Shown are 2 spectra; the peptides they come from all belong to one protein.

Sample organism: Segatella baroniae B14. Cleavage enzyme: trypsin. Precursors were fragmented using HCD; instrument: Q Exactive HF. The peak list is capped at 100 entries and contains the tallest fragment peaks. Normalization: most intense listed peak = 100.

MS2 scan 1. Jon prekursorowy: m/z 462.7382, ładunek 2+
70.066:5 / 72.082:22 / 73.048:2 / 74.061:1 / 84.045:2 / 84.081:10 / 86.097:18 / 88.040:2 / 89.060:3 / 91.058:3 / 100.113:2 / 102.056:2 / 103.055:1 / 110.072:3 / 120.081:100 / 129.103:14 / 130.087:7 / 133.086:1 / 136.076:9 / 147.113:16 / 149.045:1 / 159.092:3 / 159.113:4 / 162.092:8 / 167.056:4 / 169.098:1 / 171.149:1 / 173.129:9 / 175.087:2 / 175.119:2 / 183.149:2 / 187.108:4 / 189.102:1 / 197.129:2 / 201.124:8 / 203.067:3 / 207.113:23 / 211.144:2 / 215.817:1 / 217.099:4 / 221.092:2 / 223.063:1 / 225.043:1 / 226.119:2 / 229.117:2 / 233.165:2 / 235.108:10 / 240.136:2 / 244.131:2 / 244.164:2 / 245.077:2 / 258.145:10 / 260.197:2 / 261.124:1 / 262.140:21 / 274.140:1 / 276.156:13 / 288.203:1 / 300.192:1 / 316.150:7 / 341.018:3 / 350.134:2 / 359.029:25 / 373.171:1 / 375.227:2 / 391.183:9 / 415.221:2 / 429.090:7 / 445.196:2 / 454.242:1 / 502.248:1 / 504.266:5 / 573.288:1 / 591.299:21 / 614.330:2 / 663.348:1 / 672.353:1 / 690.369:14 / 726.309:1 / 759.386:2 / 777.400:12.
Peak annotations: Imm-V = 72.082, Imm-E-H2O = 84.045, Imm-K-NH3 = 84.081, Imm-L/I = 86.097, Imm-D = 88.040, Imm-E = 102.056, Imm-F = 120.081, y1-H2O = 129.103, y1-NH3 = 130.087, y1 = 147.113, int(SV-CO) = 159.113, int(SV-H2O) = 169.098, int(SL-CO) = 173.129, int(SV) = 187.108, int(SL) = 201.124, a2 = 207.113, b2-H2O = 217.099, int(LD) = 229.117, b2 = 235.108, int(DE) = 245.077, y2-H2O = 258.145, int(SVS) = 274.140, y2 = 276.156, int(VSL) = 300.192, int(SLD) = 316.150, y3-H2O = 373.171, y3 = 391.183, int(VSLD) = 415.221, int(SLDE) = 445.196, y4 = 504.266, y5-H2O = 573.288, y5 = 591.299, y6-H2O = 672.353, y6 = 690.369, y7-H2O = 759.386, y7 = 777.400
Call: FSVSLDEK
Assignment confidence: high, 99%

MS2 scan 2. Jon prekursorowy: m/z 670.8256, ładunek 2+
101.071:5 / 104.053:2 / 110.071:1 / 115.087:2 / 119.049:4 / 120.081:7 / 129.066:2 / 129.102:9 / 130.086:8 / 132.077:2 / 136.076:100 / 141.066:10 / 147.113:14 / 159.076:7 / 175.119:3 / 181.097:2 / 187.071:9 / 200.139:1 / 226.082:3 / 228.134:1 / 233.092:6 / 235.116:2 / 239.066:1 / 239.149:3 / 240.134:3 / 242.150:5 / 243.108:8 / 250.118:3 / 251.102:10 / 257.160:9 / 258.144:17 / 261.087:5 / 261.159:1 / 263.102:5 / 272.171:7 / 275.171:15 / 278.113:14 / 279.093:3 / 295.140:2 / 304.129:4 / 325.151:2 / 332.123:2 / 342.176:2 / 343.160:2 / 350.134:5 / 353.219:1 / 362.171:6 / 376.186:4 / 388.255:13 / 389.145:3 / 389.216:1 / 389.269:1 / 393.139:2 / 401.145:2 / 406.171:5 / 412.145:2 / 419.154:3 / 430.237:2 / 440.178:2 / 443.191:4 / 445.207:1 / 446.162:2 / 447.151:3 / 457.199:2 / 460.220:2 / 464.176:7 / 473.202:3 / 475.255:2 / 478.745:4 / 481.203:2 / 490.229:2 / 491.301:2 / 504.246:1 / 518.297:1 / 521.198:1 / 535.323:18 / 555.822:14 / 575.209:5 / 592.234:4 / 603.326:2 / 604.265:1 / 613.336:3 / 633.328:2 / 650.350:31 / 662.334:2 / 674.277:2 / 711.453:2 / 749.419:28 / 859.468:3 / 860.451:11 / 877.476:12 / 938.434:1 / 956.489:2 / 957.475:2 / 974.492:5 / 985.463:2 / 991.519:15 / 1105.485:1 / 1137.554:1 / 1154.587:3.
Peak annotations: Imm-Q = 101.071, Imm-F = 120.081, y1-H2O = 129.102, y1-NH3 = 130.086, Imm-Y = 136.076, y1 = 147.113, a2 = 159.076, b2 = 187.071, int(QV-CO) = 200.139, int(QV) = 228.134, int(LQ) = 242.150, int(NQ) = 243.108, int(YN-CO) = 250.118, y2-H2O = 257.160, y2-NH3 = 258.144, int(FL) = 261.159, int(DF) = 263.102, y2 = 275.171, int(YN) = 278.113, b3-H2O = 332.123, int(NQV) = 342.176, int(QVD) = 343.160, b3 = 350.134, int(VDF) = 362.171, int(DFL) = 376.186, y3 = 388.255, int(FLQ) = 389.216, int(DYN) = 393.139, int(YNQ) = 406.171, y7-H2O++ = 430.237, b4-H2O = 446.162, b4-NH3 = 447.151, b4 = 464.176, int(VDFL) = 475.255, int(QVDF) = 490.229, int(DFLQ) = 504.246, y4-NH3 = 518.297, int(DYNQ) = 521.198, y4 = 535.323, b5-NH3 = 575.209, b5 = 592.234, y5-NH3 = 633.328, y5 = 650.350, b6-NH3 = 674.277, y6 = 749.419, y7-H2O = 859.468, y7-NH3 = 860.451, y7 = 877.476, y8-NH3 = 974.492, y8 = 991.519, y9-NH3 = 1137.554, y9 = 1154.587
Call: ADYNQVDFLQK
Assignment confidence: high, 99%

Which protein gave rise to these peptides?
Putative lipoprotein (PBR_2359, D8DU84).

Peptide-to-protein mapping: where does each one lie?
ADYNQVDFLQK (137-147), FSVSLDEK (179-186).

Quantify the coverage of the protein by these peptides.
Of 303 residues, they cover 19 (6%).